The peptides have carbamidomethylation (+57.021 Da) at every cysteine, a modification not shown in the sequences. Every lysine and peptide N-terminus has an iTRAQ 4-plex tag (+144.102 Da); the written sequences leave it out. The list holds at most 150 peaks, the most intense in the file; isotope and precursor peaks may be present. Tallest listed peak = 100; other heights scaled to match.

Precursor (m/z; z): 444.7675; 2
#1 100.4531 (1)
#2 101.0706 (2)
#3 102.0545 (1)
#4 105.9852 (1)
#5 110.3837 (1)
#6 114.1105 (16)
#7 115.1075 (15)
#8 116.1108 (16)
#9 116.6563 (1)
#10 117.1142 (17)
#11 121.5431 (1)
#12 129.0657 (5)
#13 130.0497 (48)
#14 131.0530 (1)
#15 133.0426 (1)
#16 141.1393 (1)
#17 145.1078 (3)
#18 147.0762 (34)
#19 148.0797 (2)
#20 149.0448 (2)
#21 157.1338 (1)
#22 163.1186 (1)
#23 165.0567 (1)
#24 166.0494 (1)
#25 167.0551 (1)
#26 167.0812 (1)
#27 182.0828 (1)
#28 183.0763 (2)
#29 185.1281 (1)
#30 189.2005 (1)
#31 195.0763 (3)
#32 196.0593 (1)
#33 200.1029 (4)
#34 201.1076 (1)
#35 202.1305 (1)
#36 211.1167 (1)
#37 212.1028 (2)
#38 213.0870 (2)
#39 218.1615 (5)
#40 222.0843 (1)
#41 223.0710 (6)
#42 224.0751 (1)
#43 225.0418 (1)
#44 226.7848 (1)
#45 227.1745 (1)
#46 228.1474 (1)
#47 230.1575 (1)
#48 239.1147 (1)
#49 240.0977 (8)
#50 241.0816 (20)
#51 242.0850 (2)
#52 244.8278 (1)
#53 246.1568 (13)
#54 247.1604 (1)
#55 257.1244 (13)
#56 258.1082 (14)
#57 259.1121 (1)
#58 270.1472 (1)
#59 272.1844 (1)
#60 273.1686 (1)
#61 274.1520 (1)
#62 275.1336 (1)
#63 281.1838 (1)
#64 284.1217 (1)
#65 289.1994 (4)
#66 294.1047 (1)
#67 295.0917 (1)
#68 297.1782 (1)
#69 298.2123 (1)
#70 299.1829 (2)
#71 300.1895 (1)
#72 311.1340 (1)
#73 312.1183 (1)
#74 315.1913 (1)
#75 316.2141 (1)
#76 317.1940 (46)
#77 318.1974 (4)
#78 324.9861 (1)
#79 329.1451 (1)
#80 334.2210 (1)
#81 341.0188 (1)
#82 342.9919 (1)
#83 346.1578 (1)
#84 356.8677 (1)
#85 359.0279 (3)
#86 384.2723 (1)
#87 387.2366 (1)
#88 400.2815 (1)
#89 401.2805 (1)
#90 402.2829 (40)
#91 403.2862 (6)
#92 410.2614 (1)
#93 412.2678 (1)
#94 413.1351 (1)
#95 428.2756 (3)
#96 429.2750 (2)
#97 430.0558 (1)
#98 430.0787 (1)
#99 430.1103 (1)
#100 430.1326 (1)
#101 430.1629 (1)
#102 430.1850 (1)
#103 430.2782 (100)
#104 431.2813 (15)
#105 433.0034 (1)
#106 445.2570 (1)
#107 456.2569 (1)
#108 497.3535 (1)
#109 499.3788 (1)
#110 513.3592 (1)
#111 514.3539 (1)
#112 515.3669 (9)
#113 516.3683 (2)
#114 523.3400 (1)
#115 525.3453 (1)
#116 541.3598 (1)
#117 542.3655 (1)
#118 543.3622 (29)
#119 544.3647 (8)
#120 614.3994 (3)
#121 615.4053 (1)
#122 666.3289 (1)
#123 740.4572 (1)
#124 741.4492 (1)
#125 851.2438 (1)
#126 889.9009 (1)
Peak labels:
- 147.08: y1
- 275.13: y2
- 246.16: b1
- 317.19: b2
- 430.28: b3
- 543.36: b4
- 614.40: b5
- 129.07: y1-H2O
- 130.05: y1-NH3
- 257.12: y2-H2O
- 258.11: y2-NH3
- 329.15: y3-NH3
- 299.18: b2-H2O
- 412.27: b3-H2O
- 218.16: a1
- 289.20: a2
- 402.28: a3
- 515.37: a4
- 157.13: internal AL-CO
- 185.13: internal AL
- 200.10: internal AQ
- 227.17: internal LL
- 298.21: internal ALL
- 101.07: imm Q
- 145.11: tag ion
- 114.11: reporter
- 115.11: reporter
- 116.11: reporter
- 117.11: reporter
- 131.05: y1-NH3 isotope
- 148.08: y1 isotope
- 201.11: internal AQ isotope
- 247.16: b1 isotope
- 259.11: y2-NH3 isotope
- 300.19: b2-H2O isotope
- 318.20: b2 isotope
- 403.29: a3 isotope
- 431.28: b3 isotope
- 516.37: a4 isotope
- 544.36: b4 isotope
- 615.41: b5 isotope
Likeliest peptide: TALLAQQ 0.99
Elemental formula: C36[13C]3H69N10[15N]O12 | Calculated mass: 887.5198 Da | Precursor error: +0.7 ppm | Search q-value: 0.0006 | Source protein: Leucine-rich repeat flightless-interacting protein 2 (LRRFIP2, Q9Y608) | Position in protein: 715-721 | Organism: Homo sapiens

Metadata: Taxonomy: Homo sapiens. Experimental condition: strain: HCT116; material: cells; health: colorectal cancer; itraq mix: metastatic clone (116, 117) vs non-metastatic parent clone (114, 115). Protein cleavage by trypsin. The experiment used LTQ Orbitrap Velos as its mass spectrometer.